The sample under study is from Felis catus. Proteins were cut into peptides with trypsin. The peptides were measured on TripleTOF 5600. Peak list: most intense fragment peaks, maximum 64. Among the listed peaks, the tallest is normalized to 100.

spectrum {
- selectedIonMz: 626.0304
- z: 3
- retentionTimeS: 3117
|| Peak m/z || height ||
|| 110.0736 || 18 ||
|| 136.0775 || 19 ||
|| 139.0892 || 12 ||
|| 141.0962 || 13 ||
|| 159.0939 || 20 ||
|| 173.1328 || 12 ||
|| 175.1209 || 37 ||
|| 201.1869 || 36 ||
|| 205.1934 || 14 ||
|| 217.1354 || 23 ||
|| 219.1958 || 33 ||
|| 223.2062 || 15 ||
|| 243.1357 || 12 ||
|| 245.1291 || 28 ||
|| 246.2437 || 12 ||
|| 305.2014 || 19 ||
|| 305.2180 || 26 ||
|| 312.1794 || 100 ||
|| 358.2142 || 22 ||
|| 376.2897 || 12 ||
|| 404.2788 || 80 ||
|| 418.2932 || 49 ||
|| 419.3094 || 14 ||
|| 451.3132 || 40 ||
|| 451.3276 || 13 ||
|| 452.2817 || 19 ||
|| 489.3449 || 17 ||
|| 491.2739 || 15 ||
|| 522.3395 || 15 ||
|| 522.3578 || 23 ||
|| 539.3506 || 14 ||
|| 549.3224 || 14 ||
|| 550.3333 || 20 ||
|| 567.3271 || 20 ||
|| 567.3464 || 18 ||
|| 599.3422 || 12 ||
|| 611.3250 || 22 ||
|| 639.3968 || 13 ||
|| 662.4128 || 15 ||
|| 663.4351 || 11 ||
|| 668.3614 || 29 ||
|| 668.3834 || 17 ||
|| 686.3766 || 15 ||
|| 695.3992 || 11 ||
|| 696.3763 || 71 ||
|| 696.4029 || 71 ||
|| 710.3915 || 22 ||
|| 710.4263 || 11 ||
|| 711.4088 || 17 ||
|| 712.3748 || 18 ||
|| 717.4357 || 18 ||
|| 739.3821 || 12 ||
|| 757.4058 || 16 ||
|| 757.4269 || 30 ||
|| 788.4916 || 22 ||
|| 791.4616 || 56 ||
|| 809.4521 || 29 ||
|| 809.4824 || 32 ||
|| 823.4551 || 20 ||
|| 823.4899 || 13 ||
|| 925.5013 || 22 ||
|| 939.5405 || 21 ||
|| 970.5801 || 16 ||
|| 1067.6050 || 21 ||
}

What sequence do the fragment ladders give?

The precursor at m/z 626.0304, charge 3+, has a neutral mass of 1875.069 Da.

y series | from C-terminus | start H2O + H+ (19.018):
y1 175.1209: +156.1031 = R
y2 312.1794: +137.0585 = H
y(n) 611.3250: +299.1456 = a gap that could be L/I + W
y(n) 710.3915: +99.0665 = V
y(n) 823.4899: +113.0984 = L/I
y(n) 1067.6050: +244.1151 = a gap that could be F + P, or L/I + M
What is left from the last y ion to MH+: 808.47 = a gap of unknown composition

b series read N-terminus first; origin at a proton (1.007):
b1 404.2788: +403.2715 = V with the terminal +304.21
b2 567.3464: +163.0676 = Y
b3 696.3763: +129.0299 = E

b 696.3763 plus y 1067.6050 differs from the neutral mass plus two protons by 113.10 = L/I

Result: [iTRAQ8plex]-VYEL(244.1151 Da)LV(299.1456 Da)HR, incomplete where a mass is shown. L stands for leucine or isoleucine, which have the same mass.

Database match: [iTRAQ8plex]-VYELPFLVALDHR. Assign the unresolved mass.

Gap 244.1151 -> PF (244.121)
Gap 299.1456 -> ALD (299.148)
Its calculated mass is 1875.056 Da, and the precursor gives 1875.069.

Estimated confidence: 0.90
Peaks accounted for:
312.18 → y2
404.28 → b1
696.38 → b3
791.46 → b4-H2O
175.12 → y1
809.48 → b4
710.39 → y6
611.33 → y5
358.21 → internal LPF
1067.61 → y9
136.08 → immonium Y
110.07 → immonium H
567.35 → b2
668.38 → a3
539.35 → a2
823.49 → y7
376.29 → a1